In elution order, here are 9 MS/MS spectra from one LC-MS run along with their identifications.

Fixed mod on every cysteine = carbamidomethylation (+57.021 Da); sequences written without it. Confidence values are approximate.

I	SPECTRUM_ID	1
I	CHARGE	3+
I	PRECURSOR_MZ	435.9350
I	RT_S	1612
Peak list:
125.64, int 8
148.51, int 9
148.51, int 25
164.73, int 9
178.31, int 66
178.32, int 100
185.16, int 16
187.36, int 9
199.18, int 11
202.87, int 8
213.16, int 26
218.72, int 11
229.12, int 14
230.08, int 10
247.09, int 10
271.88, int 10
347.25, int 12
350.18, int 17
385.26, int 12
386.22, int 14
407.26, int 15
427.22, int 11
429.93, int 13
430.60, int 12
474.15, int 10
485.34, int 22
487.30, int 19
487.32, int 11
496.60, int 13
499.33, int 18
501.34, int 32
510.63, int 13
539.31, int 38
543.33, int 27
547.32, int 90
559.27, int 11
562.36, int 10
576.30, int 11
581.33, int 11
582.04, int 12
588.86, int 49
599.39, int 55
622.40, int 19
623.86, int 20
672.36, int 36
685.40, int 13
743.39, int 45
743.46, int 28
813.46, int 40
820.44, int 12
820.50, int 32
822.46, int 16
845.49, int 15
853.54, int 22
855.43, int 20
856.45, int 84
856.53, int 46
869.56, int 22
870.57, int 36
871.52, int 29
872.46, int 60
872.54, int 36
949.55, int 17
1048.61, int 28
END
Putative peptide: LVAALHTPEVKK
Match confidence: confident
Mods: none | Formula: C60H104N16O16 | Backbone bonds with an ion: 7 of 11
Fragment assignments:
185.16: a2
213.16: b2
429.93: prec-H2O³⁺
485.34: c5
487.30: z4
539.31: z10²⁺
547.32: y10²⁺
588.86: c11²⁺
622.40: c6
685.40: z6
820.50: c8
822.46: z7
949.55: c9
1048.61: c10

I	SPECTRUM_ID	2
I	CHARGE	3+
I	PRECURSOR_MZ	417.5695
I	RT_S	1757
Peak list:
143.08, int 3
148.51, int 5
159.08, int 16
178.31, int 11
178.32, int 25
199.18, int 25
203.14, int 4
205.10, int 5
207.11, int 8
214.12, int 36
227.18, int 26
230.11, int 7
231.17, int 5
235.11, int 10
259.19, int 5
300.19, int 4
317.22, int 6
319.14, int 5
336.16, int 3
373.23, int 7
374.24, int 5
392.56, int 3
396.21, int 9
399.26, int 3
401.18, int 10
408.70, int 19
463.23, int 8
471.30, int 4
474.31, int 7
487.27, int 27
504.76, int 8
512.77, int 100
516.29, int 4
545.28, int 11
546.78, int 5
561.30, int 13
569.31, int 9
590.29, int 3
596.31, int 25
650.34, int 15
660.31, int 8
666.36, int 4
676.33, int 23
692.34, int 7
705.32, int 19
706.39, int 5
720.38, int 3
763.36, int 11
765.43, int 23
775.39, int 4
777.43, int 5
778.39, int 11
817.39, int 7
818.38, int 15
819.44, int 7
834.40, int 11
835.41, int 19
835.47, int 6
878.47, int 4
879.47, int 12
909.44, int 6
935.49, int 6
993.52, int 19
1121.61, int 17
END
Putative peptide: LIVMQYNGGKK
Match confidence: confident
Mods: none | Formula: C56H95N15O15S | Backbone bonds with an ion: 9 of 10
Fragment assignments:
199.18: a2
227.18: b2
259.19: z2
317.22: z3+H
373.23: z4
374.24: z4+H
463.23: y8²⁺
474.31: c4
487.27: z5
504.76: z9²⁺
512.77: y9²⁺
569.31: y10²⁺
650.34: z6
666.36: y6
765.43: c6
778.39: z7
878.47: c7-H
879.47: c7
909.44: z8
935.49: c8-H
993.52: c9
1121.61: c10

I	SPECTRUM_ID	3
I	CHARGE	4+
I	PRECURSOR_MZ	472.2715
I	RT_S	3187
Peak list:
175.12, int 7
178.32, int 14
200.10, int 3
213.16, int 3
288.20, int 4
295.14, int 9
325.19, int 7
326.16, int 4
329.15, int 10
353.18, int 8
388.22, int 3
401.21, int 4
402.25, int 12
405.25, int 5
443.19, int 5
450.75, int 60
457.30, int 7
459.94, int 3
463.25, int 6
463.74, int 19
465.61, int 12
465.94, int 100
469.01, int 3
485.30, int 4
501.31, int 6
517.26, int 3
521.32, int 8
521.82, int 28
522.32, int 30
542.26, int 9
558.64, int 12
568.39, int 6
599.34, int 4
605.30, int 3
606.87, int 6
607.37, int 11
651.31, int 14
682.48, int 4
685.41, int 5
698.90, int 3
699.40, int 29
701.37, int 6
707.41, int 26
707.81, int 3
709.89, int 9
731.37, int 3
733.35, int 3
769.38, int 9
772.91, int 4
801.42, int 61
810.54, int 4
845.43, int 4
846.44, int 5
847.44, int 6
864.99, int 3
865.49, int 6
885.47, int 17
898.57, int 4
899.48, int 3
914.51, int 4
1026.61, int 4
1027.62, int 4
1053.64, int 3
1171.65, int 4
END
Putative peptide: LVLRPQEISNHPEVVR
Match confidence: probable
Mods: none | Formula: C83H140N26O24 | Backbone bonds with an ion: 4 of 15
Fragment assignments:
175.12: y1
213.16: b2
558.64: y14³⁺
772.91: z13²⁺
864.99: c15²⁺
865.49: c15²⁺ iso1
1053.64: c9

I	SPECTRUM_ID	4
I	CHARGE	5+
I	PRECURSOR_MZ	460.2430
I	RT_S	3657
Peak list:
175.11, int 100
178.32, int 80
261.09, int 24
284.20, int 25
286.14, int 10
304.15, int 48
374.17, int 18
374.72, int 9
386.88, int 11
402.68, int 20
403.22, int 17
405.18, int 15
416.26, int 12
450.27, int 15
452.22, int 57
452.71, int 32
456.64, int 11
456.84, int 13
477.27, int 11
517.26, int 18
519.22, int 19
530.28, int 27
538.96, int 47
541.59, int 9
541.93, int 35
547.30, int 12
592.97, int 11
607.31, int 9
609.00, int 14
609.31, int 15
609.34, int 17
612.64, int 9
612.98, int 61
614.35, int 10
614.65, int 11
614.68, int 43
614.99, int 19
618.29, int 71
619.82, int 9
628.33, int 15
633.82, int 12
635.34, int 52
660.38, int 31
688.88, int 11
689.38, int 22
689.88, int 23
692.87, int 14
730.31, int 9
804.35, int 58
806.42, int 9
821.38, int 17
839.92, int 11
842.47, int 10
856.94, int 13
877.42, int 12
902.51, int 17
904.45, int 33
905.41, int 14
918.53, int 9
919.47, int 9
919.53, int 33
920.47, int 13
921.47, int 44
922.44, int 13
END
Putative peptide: HNPLSHPGGLEVCGTPIDLRK
Match confidence: probable
Mods: only the fixed ones | Formula: C99H161N31O30S | Backbone bonds with an ion: 4 of 20
Fragment assignments:
386.88: y10³⁺
450.27: y8²⁺
456.64: prec-H2O⁵⁺
456.84: prec-NH3⁵⁺
530.28: y9²⁺
619.82: b12²⁺
628.33: c12²⁺
635.34: y11-H2O²⁺
692.87: z12²⁺

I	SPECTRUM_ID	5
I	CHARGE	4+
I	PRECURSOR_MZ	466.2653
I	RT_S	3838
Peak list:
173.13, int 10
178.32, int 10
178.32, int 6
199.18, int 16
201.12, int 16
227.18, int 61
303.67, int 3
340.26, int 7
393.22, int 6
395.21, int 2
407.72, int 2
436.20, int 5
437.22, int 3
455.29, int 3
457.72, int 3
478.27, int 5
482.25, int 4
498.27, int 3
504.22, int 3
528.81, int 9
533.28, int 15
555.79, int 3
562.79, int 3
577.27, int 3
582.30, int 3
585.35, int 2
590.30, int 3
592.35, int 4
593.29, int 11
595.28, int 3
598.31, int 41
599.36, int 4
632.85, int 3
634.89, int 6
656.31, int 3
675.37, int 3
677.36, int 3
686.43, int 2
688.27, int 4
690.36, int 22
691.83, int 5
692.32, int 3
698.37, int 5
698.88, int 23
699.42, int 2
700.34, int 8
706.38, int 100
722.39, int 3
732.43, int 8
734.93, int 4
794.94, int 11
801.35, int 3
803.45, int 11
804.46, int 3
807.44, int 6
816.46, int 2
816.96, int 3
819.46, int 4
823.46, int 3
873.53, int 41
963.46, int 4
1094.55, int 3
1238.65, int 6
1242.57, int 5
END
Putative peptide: LSGRPAETVKLVEAYTK
Match confidence: confident
Mods: none | Formula: C83H140N22O26 | Backbone bonds with an ion: 9 of 16
Fragment assignments:
173.13: a2
201.12: b2
395.21: z3
478.27: z13³⁺
528.81: c10²⁺
585.35: c11²⁺
593.29: y5-H2O
595.28: z5
599.36: c6
632.85: z11²⁺
634.89: c12²⁺
734.93: c14²⁺
794.94: z14²⁺
807.44: z7
816.46: c15²⁺
816.96: c15²⁺ iso1
823.46: y7

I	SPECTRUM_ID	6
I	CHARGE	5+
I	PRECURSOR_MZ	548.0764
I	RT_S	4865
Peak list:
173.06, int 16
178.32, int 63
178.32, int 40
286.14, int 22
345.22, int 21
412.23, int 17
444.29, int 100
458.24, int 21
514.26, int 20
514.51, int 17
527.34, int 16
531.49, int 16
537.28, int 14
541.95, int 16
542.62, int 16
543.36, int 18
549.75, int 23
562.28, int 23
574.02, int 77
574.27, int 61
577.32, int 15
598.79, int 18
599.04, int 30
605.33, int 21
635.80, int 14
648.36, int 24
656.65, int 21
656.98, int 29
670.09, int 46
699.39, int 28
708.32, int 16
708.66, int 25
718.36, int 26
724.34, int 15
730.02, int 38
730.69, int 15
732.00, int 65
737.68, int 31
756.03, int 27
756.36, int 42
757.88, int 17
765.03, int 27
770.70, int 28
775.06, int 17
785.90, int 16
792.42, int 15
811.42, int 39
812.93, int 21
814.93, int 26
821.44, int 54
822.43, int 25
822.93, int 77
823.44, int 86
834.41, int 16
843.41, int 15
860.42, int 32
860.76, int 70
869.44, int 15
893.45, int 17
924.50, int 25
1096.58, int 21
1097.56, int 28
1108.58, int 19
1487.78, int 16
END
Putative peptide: NHFLGIAYHDVEDRDPDQAVVAVR
Match confidence: probable
Mods: none | Formula: C120H182N36O38 | Backbone bonds with an ion: 10 of 23
Fragment assignments:
345.22: y3
444.29: y4
527.34: z5
543.36: y5
562.28: c14³⁺
605.33: z11²⁺
656.65: z17³⁺
656.98: z17³⁺ iso1
699.39: c6
708.32: b18³⁺
708.66: b18³⁺ iso1
732.00: b19³⁺
737.68: c19³⁺
765.03: b20³⁺
770.70: c20³⁺
860.42: c23³⁺
860.76: c23³⁺ iso1
869.44: z23³⁺

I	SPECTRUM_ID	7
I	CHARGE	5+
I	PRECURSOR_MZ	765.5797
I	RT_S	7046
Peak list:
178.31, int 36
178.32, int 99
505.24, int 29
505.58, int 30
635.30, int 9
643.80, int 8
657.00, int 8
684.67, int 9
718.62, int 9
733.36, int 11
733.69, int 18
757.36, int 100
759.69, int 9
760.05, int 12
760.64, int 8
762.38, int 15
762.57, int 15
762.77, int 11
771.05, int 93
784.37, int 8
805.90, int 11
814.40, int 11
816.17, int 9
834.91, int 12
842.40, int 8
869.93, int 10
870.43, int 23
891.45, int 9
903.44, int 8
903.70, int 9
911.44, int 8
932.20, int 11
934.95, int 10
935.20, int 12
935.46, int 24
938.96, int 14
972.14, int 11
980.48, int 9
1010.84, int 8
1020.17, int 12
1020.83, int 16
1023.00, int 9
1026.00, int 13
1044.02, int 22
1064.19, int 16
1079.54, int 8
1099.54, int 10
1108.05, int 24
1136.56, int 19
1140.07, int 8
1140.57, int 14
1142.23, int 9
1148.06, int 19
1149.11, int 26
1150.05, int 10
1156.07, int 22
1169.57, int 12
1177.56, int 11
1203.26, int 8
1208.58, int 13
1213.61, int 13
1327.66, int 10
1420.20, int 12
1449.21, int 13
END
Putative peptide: AETTASGYIQHHLQNLTFGQLPNGGWGFAHTAAEAK
Match confidence: probable
Mods: none | Formula: C171H251N49O52 | Backbone bonds with an ion: 11 of 35
Fragment assignments:
505.24: y15³⁺
505.58: y15³⁺ iso1
635.30: c7
643.80: z13²⁺
733.36: b20³⁺
733.69: b20³⁺ iso1
757.36: y15²⁺
771.05: b21³⁺
805.90: z16²⁺
834.91: c15²⁺
869.93: z17²⁺
891.45: c16²⁺
911.44: c9
972.14: z27³⁺
1044.02: c19²⁺
1064.19: z29³⁺
1099.54: b20²⁺
1108.05: c20²⁺
1156.07: b21²⁺
1169.57: z33³⁺
1203.26: z34³⁺
1208.58: y34³⁺
1420.20: c26²⁺

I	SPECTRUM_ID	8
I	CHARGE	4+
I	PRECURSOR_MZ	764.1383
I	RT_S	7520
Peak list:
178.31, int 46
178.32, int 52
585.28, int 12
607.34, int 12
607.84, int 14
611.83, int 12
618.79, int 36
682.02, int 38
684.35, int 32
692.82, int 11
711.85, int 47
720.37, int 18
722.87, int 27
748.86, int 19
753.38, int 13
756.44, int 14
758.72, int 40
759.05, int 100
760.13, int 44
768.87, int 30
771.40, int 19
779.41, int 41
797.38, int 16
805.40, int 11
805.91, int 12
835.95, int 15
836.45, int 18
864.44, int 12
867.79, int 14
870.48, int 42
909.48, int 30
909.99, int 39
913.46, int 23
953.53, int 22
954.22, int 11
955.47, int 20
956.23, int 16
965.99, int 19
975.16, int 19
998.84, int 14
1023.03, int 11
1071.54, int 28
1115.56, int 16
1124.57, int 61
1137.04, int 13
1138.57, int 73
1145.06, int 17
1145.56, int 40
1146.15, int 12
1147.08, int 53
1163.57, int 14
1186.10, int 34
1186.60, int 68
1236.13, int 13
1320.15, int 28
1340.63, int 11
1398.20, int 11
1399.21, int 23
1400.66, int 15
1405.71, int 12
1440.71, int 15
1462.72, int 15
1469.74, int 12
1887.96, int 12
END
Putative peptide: DIAMHVAASNPEFLLPSEVSAEAIEREK
Match confidence: confident
Mods: none | Formula: C133H213N35O45S | Backbone bonds with an ion: 14 of 27
Fragment assignments:
585.28: c5
618.79: b12²⁺
682.02: y18³⁺
684.35: c6
722.87: y13²⁺
748.86: b14²⁺
771.40: z14²⁺
779.41: y14²⁺
805.40: b15²⁺
805.91: b15²⁺ iso1
835.95: y15²⁺
836.45: y15²⁺ iso1
909.48: y16²⁺
909.99: y16²⁺ iso1
913.46: c9
965.99: z17²⁺
1071.54: z19²⁺
1163.57: c22²⁺
1186.10: z22²⁺
1186.60: z22²⁺ iso1
1320.15: c25²⁺
1398.20: c26²⁺
1400.66: c13
1462.72: c27²⁺
1469.74: y27²⁺

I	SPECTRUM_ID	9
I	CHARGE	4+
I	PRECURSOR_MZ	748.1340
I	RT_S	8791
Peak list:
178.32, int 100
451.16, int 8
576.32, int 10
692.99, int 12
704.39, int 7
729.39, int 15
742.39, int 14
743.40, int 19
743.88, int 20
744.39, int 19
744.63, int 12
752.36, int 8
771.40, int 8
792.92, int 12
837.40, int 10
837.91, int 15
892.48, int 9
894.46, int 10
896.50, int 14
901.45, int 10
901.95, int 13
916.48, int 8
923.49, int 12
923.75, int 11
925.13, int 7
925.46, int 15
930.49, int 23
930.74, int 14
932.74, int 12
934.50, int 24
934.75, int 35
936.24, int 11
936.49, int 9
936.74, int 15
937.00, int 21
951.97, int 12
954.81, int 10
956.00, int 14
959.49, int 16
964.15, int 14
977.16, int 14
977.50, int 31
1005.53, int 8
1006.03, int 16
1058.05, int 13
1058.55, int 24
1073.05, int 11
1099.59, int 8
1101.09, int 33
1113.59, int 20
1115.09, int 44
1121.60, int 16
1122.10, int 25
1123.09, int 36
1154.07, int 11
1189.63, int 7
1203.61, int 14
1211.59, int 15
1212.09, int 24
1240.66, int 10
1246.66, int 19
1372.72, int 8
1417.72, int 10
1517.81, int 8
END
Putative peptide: LSLMNDVSAQLKEHFGDQLYDTVIPR
Match confidence: probable
Mods: none | Formula: C132H209N35O42S | Backbone bonds with an ion: 9 of 25
Fragment assignments:
576.32: c5
743.88: prec-NH3⁴⁺
837.40: z14²⁺
837.91: z14²⁺ iso1
894.46: c16²⁺
901.45: z15²⁺
901.95: z15²⁺ iso1
925.13: z24³⁺
925.46: z24³⁺ iso1
951.97: c17²⁺
959.49: y25³⁺
1154.07: c20²⁺
1189.63: c11
1203.61: z10
1211.59: c21²⁺
1212.09: c21²⁺ iso1

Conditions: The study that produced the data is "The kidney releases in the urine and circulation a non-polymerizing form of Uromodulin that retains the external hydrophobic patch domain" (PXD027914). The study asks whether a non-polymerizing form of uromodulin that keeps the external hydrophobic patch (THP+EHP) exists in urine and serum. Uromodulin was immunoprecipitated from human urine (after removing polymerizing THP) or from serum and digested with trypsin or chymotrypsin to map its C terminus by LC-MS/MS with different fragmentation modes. Sample conditions: organism: Homo sapiens; method: Orbitrap Fusion Lumos, trypsin digest, EThcD. Digestion enzyme: trypsin. Fragmentation = EThcD.